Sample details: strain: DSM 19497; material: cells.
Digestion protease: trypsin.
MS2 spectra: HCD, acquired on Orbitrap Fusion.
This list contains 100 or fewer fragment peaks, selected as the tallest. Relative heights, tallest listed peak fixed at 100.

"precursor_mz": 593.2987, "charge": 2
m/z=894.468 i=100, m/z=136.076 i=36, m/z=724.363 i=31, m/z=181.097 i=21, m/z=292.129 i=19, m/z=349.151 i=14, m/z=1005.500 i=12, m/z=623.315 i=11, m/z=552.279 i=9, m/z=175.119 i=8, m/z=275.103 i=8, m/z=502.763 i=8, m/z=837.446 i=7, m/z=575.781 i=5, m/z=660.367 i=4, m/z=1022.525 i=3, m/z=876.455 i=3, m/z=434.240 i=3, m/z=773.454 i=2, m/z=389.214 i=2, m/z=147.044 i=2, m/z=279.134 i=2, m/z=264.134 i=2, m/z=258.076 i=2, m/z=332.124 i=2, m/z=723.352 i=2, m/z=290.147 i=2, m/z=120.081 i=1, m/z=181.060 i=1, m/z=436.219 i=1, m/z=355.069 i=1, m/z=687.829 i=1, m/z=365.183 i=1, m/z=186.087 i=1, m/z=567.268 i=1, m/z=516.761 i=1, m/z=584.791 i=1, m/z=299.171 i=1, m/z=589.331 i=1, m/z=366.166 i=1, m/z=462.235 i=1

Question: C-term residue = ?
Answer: R = arginine.

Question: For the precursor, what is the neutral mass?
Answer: The calculation (m/z − 1.00728) × 2 returns 1184.583 Da.

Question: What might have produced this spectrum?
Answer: YQGLTAYVDR
Certainty: 99%
Alternative assignments: n/a

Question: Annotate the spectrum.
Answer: 136.076 (imm. Y), 175.119 (y_1), 186.087 (internal QG), 264.134 (a_2), 275.103 (b_2-NH3), 290.147 (y_2), 292.129 (b_2), 299.171 (internal QGL), 332.124 (b_3-NH3), 349.151 (b_3), 389.214 (y_3), 434.240 (a_4), 462.235 (b_4), 502.763 (y_9-H2O(2+)), 552.279 (y_4), 584.791 (precursor-NH3(2+)), 623.315 (y_5), 724.363 (y_6), 837.446 (y_7), 876.455 (y_8-H2O), 894.468 (y_8), 1005.500 (y_9-NH3), 1022.525 (y_9)

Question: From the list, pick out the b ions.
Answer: b2, b3 and b4.

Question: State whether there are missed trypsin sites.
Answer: No.

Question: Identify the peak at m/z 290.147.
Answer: m/z 290.147 is assigned as y_2, that is, the last 2 residues (DR), charge 1+.